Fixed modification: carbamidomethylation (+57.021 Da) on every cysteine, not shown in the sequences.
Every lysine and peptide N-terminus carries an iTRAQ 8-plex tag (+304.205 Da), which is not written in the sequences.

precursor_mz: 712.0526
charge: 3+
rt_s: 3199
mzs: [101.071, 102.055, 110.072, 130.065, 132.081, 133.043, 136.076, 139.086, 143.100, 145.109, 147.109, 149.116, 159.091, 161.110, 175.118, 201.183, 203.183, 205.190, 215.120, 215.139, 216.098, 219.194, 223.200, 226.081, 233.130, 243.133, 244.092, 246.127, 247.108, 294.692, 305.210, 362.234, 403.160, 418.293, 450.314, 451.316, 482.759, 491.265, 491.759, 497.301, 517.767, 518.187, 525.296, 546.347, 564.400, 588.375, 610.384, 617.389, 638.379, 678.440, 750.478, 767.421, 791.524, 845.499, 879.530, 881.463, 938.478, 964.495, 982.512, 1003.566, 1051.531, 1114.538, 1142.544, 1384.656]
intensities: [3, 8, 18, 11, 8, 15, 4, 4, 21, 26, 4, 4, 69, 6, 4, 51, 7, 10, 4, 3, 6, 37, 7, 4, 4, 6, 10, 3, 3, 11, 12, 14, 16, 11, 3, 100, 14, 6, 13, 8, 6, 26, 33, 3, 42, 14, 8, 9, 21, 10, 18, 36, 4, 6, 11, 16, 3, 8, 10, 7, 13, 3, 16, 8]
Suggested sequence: GYLENTCIEWLK 99%
Theoretical neutral mass: 2133.1390 Da; Precursor mass error: -1.4 ppm; Backbone bonds with an ion: 10 of 11; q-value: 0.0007
Assignments: 102.055 (Imm-E) | 133.043 (Imm-C(cam)) | 136.076 (Imm-Y) | 159.091 (Imm-W) | 215.139 (int LE-CO) | 216.098 (int NT) | 226.081 (int EN-H2O) | 243.133 (int LE) | 244.092 (int EN) | 305.210 (cleaved tag) | 362.234 (b1+) | 403.160 (int CIE) | 451.316 (y1+) | 497.301 (a2+) | 525.296 (b2+) | 564.400 (y2+) | 610.384 (a3+) | 638.379 (b3+) | 750.478 (y3+) | 767.421 (b4+) | 881.463 (b5+) | 964.495 (b6-H2O+) | 982.512 (b6+) | 1142.544 (b7+) | 1384.656 (b9+)

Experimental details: Proteolysis: trypsin. The data come from Q Exactive.